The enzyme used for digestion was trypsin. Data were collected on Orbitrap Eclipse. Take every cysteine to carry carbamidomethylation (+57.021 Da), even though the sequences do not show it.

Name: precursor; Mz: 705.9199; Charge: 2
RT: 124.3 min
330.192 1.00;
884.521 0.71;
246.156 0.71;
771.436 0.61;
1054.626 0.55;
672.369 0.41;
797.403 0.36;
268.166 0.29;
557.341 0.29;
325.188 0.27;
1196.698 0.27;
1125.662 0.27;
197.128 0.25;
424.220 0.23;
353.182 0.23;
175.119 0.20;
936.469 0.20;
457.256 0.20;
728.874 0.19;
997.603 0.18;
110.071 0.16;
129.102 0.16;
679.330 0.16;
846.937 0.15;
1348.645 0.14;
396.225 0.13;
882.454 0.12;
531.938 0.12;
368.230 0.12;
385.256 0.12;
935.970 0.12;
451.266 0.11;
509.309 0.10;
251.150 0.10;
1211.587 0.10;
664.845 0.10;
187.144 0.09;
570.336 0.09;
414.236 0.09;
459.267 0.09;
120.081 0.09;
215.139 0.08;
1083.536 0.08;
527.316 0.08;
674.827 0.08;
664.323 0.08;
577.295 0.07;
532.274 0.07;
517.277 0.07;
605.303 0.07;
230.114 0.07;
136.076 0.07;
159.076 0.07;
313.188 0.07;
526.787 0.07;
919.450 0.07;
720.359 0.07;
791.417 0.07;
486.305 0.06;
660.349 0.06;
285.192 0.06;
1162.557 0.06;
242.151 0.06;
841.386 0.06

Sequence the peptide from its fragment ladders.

Precursor record: m/z 705.9199 | charge 2+ | neutral mass 1409.825 Da.

Reading the y ions from the C-terminus, with water plus a proton (19.018) as the start:
y1 175.119: +156.101 = R
y3 385.256: +210.137 = a gap (could be L/I + P, in either order)
y4 486.305: +101.049 = T
y5 557.341: +71.036 = A
y6 672.369: +115.028 = D
y7 771.436: +99.067 = V
y8 884.521: +113.085 = L/I
y9 997.603: +113.082 = L/I
y10 1054.626: +57.023 = G
y11 1125.662: +71.036 = A
y12 1196.698: +71.036 = A
MH+ - last y ion: 214.13 = a gap (could be L/I + T, in either order)

b ladder, read from the N-terminal end, beginning with a proton (1.007):
b2 215.139: +214.132 = a gap (could be L/I + T, in either order)
b 414.236: +199.097 = a gap (could be A + Q, in either order)
b 527.316: +113.080 = L/I

The steps fix [214.132 Da]AAGLLVDAT[210.137 Da]R, where a mass stands for residues that they leave open. L = Leu or Ile.

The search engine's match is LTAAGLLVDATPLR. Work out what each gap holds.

LT accounts for the 214.132 gap (calc. 214.132).
PL accounts for the 210.137 gap (calc. 210.137).
Total: 1409.824 Da calculated, 1409.825 Da from the precursor.

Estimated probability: 99%
Ion assignments: 175.119 [y1], 187.144 [a2], 197.128 [b2-H2O], 215.139 [b2], 242.151 [int. AGL], 268.166 [b3-H2O], 313.188 [int. AAGL], 368.230 [y3-NH3], 385.256 [y3], 396.225 [b5-H2O], 414.236 [b5], 486.305 [y4], 509.309 [b6-H2O], 527.316 [b6], 557.341 [y5], 672.369 [y6], 771.436 [y7], 884.521 [y8], 997.603 [y9], 1054.626 [y10], 1125.662 [y11], 1196.698 [y12]